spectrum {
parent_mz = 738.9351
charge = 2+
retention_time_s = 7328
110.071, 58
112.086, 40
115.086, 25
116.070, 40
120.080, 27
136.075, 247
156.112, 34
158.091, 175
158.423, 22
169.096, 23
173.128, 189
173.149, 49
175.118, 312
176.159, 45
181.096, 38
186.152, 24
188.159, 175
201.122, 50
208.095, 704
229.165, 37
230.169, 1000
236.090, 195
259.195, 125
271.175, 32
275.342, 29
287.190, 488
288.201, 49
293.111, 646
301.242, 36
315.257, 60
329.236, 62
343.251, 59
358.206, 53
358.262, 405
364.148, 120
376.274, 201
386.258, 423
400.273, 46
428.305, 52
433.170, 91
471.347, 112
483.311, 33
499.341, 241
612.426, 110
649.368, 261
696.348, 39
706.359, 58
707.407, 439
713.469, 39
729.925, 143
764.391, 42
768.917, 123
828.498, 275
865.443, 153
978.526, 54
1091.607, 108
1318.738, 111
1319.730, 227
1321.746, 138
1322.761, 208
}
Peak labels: 376.274 y1 +K(+229.16); 649.368 y4 +GSE; 764.391 y5 +D; 865.443 y6 +T; 978.526 y7 +L; 1091.607 y8 +L; 287.190 b1 +(+229.16)-G; 386.258 b2 +V; 499.341 b3 +L; 612.426 b4 +L; 713.469 b5 +T; 828.498 b6 +D; 259.195 a1; 358.262 a2; 471.347 a3; 729.925 precursor-H2O²⁺; 230.169 tag ion
Sequence: (+229.16)-GVLLTDGSEK(+229.16)
Probability correct: 0.99
Modified residues: a TMT 6/10/11-plex tag on the N-terminus and a TMT 6/10/11-plex tag on K10
Chemical formula: C59[13C]8H115N13[15N]2O21
Error: -3.0 ppm
Bond coverage: 7 of 9
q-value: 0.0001
Measured neutral mass: 1475.856 Da
Residues whose order the peaks leave open: G7-E9

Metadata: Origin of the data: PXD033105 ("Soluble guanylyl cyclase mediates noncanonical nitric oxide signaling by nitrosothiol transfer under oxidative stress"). The study covers Mus musculus and Rattus norvegicus. Digestion enzyme: trypsin. Mass spectrometer used: Q Exactive HF.